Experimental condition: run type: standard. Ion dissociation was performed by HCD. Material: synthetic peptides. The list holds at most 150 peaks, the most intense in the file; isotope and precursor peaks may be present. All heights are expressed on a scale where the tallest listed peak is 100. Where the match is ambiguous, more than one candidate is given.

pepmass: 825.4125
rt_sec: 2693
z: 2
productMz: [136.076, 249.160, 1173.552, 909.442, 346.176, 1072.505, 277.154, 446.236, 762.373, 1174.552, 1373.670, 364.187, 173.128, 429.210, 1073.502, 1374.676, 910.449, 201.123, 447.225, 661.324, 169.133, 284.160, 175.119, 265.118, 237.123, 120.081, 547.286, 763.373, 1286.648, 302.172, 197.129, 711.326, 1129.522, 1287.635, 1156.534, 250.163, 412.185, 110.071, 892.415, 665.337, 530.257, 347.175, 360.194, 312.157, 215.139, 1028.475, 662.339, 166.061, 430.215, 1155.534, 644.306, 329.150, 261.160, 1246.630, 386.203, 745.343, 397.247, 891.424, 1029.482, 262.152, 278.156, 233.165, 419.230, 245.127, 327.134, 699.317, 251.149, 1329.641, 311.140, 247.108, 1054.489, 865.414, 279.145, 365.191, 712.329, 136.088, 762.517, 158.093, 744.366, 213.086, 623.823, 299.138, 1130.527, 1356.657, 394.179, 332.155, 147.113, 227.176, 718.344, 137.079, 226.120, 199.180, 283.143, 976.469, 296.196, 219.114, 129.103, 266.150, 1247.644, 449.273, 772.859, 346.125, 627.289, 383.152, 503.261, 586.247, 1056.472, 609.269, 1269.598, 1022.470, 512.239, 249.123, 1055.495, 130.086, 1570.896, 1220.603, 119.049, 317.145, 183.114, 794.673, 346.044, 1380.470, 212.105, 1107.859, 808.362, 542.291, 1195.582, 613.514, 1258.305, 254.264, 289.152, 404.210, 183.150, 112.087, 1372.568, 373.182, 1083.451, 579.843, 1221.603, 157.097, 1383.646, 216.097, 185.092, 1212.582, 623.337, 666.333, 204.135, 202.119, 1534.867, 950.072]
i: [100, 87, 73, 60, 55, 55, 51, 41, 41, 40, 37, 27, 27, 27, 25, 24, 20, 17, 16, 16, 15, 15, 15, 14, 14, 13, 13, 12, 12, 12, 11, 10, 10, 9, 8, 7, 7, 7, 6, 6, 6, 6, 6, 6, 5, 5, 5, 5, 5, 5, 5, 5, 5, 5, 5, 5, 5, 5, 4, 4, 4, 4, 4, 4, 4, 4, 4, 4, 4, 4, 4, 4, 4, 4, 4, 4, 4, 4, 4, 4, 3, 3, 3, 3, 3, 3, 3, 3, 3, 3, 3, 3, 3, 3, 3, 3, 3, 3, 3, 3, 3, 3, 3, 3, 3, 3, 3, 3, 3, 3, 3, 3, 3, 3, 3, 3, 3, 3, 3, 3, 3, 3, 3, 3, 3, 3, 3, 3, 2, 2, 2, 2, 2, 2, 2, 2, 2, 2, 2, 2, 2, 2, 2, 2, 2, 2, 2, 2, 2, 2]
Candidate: YLSITYFTNTPSSR - firm, 99%
Modified residues: none; Calculated monoisotopic mass: 1648.8097 Da; Error: +0.5 ppm; Matched intensity: 76%; Neutral mass: 1648.810 Da; Stretches of unproven order: Y1-L2, P11-S12
Fragment assignments: 136.08 is imm(Y) | 249.16 is a2 | 1173.55 is y10 | 909.44 is y8 | 346.18 is b3-H2O | 1072.51 is y9 | 277.15 is b2 | 446.24 is y4 | 762.37 is y7 | 1174.55 is y10 M+1 | 1373.67 is y12 | 364.19 is b3 | 173.13 is internal LS-CO | 429.21 is y4-NH3 | 1073.50 is y9 M+1 | 1374.68 is y12 M+1 | 910.45 is y8 M+1 | 201.12 is internal LS | 661.32 is y6 | 284.16 is internal SIT-H2O | 175.12 is y1 | 265.12 is internal TY | 237.12 is internal TY-CO | 120.08 is imm(F) | 547.29 is y5 | 763.37 is y7 M+1 | 1286.65 is y11 | 302.17 is internal SIT | 197.13 is internal IT-H2O | 1156.53 is y10-NH3 | 250.16 is a2 M+1 | 412.19 is internal TYF | 892.42 is y8-NH3 | 530.26 is y5-NH3 | 215.14 is internal IT | 430.22 is y4-NH3 M+1 | 1155.53 is y10-H2O | 644.31 is y6-NH3 | 745.34 is y7-NH3 | 891.42 is y8-H2O | 262.15 is y2 | 278.16 is b2 M+1 | 245.13 is y2-NH3 | 311.14 is internal YF | 247.11 is internal TY-H2O | 1054.49 is y9-H2O | 365.19 is b3 M+1 | 158.09 is y1-NH3 | 744.37 is y7-H2O | 332.16 is y3-NH3 | 137.08 is imm(Y) M+1 | 283.14 is internal YF-CO | 249.12 is internal FT | 1055.50 is y9-H2O M+1 | 317.15 is internal TNT | 183.11 is internal LS-H2O | 112.09 is imm(R-NH3) | 157.10 is internal PS-CO | 216.10 is internal TN | 185.09 is internal PS